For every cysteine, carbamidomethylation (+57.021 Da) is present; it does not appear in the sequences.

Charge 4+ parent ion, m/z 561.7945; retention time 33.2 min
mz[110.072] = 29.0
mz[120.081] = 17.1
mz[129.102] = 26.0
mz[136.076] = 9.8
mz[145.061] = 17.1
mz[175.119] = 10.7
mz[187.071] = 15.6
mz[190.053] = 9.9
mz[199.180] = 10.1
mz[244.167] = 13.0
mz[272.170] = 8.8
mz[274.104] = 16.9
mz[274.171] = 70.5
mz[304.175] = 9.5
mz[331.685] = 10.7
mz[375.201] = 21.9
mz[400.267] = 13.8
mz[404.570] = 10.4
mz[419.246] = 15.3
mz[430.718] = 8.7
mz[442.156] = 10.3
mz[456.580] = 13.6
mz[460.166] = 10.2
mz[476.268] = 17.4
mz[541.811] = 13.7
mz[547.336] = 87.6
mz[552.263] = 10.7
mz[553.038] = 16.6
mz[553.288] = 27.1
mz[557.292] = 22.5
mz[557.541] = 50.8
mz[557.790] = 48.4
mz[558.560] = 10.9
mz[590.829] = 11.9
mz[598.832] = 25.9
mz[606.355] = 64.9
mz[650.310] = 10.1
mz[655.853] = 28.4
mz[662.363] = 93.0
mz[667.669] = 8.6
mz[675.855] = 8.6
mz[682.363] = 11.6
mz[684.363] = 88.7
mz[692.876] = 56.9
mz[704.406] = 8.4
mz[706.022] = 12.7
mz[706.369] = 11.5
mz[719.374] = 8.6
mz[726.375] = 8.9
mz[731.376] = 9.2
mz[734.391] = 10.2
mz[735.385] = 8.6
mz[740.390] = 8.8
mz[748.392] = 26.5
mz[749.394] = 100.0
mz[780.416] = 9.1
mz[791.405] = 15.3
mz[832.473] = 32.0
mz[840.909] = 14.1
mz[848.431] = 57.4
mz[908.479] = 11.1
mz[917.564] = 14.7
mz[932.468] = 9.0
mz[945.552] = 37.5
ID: LLRFSSQIHNNGQSDFRPK
Confidence: 99%
PTMs: none | Mass error: -3.1 ppm | Protein: Lysyl oxidase homolog 2 (LOXL2, Q9Y4K0) | Protein positions: 596-614 | Species: Homo sapiens | Residues the ladder does not order: L1-S6, P18-K19
Peak annotations: 244.167 is y2; 400.267 is y3; 547.336 is y4; 274.171 is y4++; 662.363 is y5; 331.685 is y5++; 749.394 is y6; 375.201 is y6++; 650.310 is y11++; 704.406 is b6; 832.473 is b7; 945.552 is b8; 541.811 is b9++; 598.832 is b10++; 655.853 is b11++; 684.363 is b12++; 456.580 is b12+++; 748.392 is b13++; 667.669 is b17+++; 129.102 is y1-H2O; 430.718 is y7-NH3++; 675.855 is b12-NH3++; 840.909 is b15-NH3++; 199.180 is a2; 917.564 is a8; 557.292 is parent-H2O++++; 557.541 is parent-NH3++++; 304.175 is internal RF; 110.072 is H immonium; 120.081 is F immonium; 557.790 is parent-NH3++++ M+1

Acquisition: Organism(s): Homo sapiens. Proteins were cut into peptides with trypsin. Which fragmentation method? HCD.